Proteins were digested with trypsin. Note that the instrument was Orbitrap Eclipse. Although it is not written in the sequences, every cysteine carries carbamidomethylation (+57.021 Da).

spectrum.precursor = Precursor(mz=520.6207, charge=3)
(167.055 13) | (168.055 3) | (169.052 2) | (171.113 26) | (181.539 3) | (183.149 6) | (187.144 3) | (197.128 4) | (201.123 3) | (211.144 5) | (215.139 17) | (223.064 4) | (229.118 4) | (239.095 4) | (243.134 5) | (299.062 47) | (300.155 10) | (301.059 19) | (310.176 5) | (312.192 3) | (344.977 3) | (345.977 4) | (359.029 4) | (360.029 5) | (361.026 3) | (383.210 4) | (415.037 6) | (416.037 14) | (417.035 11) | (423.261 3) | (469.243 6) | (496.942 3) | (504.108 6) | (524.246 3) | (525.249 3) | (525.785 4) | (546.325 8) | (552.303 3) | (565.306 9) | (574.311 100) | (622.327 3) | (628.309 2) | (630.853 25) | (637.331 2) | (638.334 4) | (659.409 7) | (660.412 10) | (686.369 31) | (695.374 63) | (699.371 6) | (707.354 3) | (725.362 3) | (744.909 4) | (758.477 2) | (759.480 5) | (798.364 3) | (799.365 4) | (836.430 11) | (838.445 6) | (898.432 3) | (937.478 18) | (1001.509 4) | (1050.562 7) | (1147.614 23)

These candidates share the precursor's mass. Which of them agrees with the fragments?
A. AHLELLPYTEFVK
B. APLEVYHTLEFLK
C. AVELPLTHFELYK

Pick C, AVELPLTHFELYK. Tally of matched b and y ions: 2 for A, 3 for B and 16 for C.

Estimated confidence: confident, 99%
Peak assignments: 171.113 [b2] | 183.149 [int. LP-CO] | 187.144 [int. LT-CO] | 197.128 [int. LT-H2O] | 201.123 [int. VE-CO] | 211.144 [int. LP] | 215.139 [int. LT] | 229.118 [int. VE] | 243.134 [int. EL] | 300.155 [b3] | 310.176 [y2] | 312.192 [int. PLT] | 423.261 [y3] | 469.243 [y7 2+] | 496.942 [y12 3+] | 525.785 [y8 2+] | 552.303 [y4] | 565.306 [y9-H2O 2+] | 574.311 [y9 2+] | 630.853 [y10 2+] | 686.369 [y11-H2O 2+] | 695.374 [y11 2+] | 699.371 [y5] | 725.362 [int. PLTHFE] | 744.909 [y12 2+] | 836.430 [y6] | 937.478 [y7] | 1050.562 [y8] | 1147.614 [y9]